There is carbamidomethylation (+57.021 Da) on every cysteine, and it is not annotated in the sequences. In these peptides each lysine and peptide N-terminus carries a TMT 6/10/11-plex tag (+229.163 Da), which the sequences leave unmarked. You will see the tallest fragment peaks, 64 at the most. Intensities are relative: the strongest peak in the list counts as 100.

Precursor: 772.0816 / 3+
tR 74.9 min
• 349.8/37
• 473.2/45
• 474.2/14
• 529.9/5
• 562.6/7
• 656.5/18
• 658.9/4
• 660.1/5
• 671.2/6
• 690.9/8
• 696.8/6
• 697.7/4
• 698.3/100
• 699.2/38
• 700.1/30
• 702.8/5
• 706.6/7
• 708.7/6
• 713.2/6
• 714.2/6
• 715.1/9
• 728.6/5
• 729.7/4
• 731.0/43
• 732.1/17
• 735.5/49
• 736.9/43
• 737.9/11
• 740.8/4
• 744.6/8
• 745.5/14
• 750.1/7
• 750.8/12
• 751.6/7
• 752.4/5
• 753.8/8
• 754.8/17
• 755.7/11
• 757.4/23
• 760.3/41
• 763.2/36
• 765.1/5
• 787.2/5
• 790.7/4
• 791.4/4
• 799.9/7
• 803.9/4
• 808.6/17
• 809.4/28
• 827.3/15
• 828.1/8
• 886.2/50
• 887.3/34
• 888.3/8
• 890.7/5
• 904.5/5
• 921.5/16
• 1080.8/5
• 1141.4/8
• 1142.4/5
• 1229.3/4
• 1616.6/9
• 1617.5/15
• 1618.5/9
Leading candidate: DWELLPSASTSAEPQPK (90%)
Molecular formula: C98[13C]8H166N22[15N]2O33
Calculated mass: 2313.2258 Da
Bonds covered: 7 of 16
Precursor neutral mass: 2313.223 Da
Explained peaks:
• 349.8/37 y4++
• 473.2/45 y2
• 474.2/14 y2 M+1
• 529.9/5 unassigned
• 562.6/7 unassigned
• 656.5/18 b10-H2O++
• 658.9/4 unassigned
• 660.1/5 b3
• 671.2/6 unassigned
• 690.9/8 unassigned
• 696.8/6 unassigned
• 697.7/4 unassigned
• 698.3/100 y4
• 699.2/38 y4 M+1
• 700.1/30 unassigned
• 702.8/5 unassigned
• 706.6/7 unassigned
• 708.7/6 b11++
• 713.2/6 unassigned
• 714.2/6 unassigned
• 715.1/9 y12++
• 728.6/5 unassigned
• 729.7/4 unassigned
• 731.0/43 unassigned
• 732.1/17 unassigned
• 735.5/49 b12-H2O++
• 736.9/43 unassigned
• 737.9/11 unassigned
• 740.8/4 unassigned
• 744.6/8 b12++
• 745.5/14 unassigned
• 750.1/7 unassigned
• 750.8/12 unassigned
• 751.6/7 unassigned
• 752.4/5 unassigned
• 753.8/8 unassigned
• 754.8/17 unassigned
• 755.7/11 unassigned
• 757.4/23 unassigned
• 760.3/41 unassigned
• 763.2/36 unassigned
• 765.1/5 unassigned
• 787.2/5 unassigned
• 790.7/4 unassigned
• 791.4/4 unassigned
• 799.9/7 b13-H2O++
• 803.9/4 unassigned
• 808.6/17 b13++
• 809.4/28 unassigned
• 827.3/15 y5
• 828.1/8 unassigned
• 886.2/50 b5
• 887.3/34 b5 M+1
• 888.3/8 unassigned
• 890.7/5 unassigned
• 904.5/5 unassigned
• 921.5/16 b15++
• 1080.8/5 unassigned
• 1141.4/8 b8
• 1142.4/5 b8 M+1
• 1229.3/4 unassigned
• 1616.6/9 b13
• 1617.5/15 unassigned
• 1618.5/9 unassigned

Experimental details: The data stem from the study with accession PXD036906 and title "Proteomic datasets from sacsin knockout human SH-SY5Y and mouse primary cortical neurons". The analysed material came from Mus musculus. The sample was digested using trypsin. The technique used to fragment the peptides was CID. Fragment masses are of low resolution, good to about 0.5 m/z.